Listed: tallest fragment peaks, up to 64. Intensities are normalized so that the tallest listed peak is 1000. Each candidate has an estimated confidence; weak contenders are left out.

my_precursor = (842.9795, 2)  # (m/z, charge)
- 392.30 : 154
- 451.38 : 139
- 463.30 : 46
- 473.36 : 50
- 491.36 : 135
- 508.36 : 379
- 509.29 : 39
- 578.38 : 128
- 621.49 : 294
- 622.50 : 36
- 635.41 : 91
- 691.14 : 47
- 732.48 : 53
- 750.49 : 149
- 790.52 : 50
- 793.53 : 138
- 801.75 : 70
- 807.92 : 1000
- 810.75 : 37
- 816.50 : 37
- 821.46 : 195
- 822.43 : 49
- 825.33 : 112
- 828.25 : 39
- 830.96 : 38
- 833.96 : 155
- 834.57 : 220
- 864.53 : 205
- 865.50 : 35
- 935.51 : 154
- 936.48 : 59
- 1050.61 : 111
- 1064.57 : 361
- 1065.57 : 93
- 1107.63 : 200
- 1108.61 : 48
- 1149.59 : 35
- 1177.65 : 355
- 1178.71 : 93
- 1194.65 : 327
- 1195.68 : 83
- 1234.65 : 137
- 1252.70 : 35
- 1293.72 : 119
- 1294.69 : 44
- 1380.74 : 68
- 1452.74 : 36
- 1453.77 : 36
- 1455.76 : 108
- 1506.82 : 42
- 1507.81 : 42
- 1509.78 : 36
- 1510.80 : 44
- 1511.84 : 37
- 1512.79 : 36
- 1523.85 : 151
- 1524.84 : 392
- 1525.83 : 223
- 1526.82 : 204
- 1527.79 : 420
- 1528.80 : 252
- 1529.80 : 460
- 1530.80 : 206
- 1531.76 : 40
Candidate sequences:
1. (tmtpro)-SVSGWNELGK(tmtpro), probability 99%
Formula: C63[13C]14H123N15[15N]4O22 | Calculated mass: 1683.9441 Da | Precursor mass error: +0.2 ppm | Source protein: Trinucleotide repeat-containing gene 6A protein (TNRC6A, Q8NDV7)
Fragment matches:
451.38: y1
508.36: y2
621.49: y3
750.49: y4
864.53: y5
1050.61: y6
1107.63: y7
1194.65: y8
1293.72: y9
392.30: b1
491.36: b2
578.38: b3
635.41: b4
821.46: b5
935.51: b6
1064.57: b7
1177.65: b8
1234.65: b9
732.48: y4-H2O
473.36: b2-H2O
463.30: a2
1149.59: a8
833.96: prec-H2O^2+
509.29: y2 M+1
622.50: y3 M+1
822.43: b5 M+1
865.50: y5 M+1
936.48: b6 M+1
1065.57: b7 M+1
1108.61: y7 M+1
1178.71: b8 M+1
1195.68: y8 M+1
1294.69: y9 M+1

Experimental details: The sample analysed here came from Homo sapiens. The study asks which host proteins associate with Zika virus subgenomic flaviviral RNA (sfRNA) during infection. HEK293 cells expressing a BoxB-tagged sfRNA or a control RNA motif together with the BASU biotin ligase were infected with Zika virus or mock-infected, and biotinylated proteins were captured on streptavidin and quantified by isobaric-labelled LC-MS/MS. Experimental condition: strain: HEK293; material: streptavidin pulldown of cell lysate; extract: biotinylated proteins (BASU proximity labelling, streptavidin enrichment); mixed conditions: ZIKV sfRNA-BoxB or control RNA motif, Zika virus or mock infection. Digestion enzyme: trypsin. For these measurements the instrument was Q Exactive HF and fragmentation was done by CID. Fragment m/z values are accurate only to about 0.5.